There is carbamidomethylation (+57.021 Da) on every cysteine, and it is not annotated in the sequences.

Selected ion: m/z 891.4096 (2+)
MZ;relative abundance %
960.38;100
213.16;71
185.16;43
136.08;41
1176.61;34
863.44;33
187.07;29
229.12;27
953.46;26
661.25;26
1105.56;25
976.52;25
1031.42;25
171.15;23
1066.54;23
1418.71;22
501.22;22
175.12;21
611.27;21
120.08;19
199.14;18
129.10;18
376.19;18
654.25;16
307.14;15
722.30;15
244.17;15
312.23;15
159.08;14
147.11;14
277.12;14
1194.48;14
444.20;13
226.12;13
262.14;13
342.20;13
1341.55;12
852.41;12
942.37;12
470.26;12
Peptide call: GEADDDIITIQGYEDK
Confidence: fairly confident, 90%
Modifications: none
Elemental formula: C75H116N18O32
Intensity explained: 25%
Matched peaks:
147.11: y1
262.14: y2
611.27: y5
852.41: y7
953.46: y8
1066.54: y9
187.07: b2
129.10: y1-H2O
722.30: y6-NH3
159.08: a2
342.20: int(DII)
136.08: imm. Y

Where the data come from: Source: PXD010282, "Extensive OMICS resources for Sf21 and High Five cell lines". Organisms in this study: Spodoptera frugiperda and Trichoplusia ni. Conditions of this sample: strain: Sf21; material: cells; extract: tryptic peptides, high pH reversed-phase prefractionated; method: MaxQuant Andromeda peak list, HCD FTMS. enzyme=trypsin. Note that fragments of known charge are reported as if singly charged.